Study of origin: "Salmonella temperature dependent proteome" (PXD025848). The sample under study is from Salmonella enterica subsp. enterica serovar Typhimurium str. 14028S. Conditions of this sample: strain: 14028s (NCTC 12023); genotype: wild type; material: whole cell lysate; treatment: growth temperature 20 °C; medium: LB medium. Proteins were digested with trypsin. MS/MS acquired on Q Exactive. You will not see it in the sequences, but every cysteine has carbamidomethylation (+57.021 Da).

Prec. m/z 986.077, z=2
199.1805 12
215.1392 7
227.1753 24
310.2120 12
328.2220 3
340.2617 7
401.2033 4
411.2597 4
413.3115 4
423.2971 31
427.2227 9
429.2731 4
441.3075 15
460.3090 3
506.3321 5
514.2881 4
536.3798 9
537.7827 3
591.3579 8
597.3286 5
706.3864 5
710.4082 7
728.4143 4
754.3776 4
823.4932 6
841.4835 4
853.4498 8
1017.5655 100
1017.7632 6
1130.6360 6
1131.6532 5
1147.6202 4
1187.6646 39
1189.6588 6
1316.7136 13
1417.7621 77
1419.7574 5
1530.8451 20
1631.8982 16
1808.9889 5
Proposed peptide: LIITITEGIPTLDMLTVK, probability 0.99
Mods: none; Monoisotopic mass: 1970.1374 Da; Share of listed intensity explained: 83%; Neutral mass: 1970.139 Da
Peaks accounted for:
199.1805 12 a2
215.1392 7 internal IT
227.1753 24 b2
310.2120 12 internal IIT-H2O
328.2220 3 internal IIT
340.2617 7 b3
401.2033 4 internal ITEG
411.2597 4 unassigned
413.3115 4 a4
423.2971 31 b4-H2O
427.2227 9 unassigned
429.2731 4 internal ITIT
441.3075 15 b4
460.3090 3 y4
506.3321 5 unassigned
514.2881 4 unassigned
536.3798 9 b5-H2O
537.7827 3 unassigned
591.3579 8 y5
597.3286 5 unassigned
706.3864 5 y6
710.4082 7 unassigned
728.4143 4 unassigned
754.3776 4 unassigned
823.4932 6 b8-H2O
841.4835 4 unassigned
853.4498 8 unassigned
1017.5655 100 y9
1017.7632 6 unassigned
1130.6360 6 y10
1131.6532 5 unassigned
1147.6202 4 unassigned
1187.6646 39 y11
1189.6588 6 unassigned
1316.7136 13 y12
1417.7621 77 y13
1419.7574 5 unassigned
1530.8451 20 y14
1631.8982 16 y15
1808.9889 5 unassigned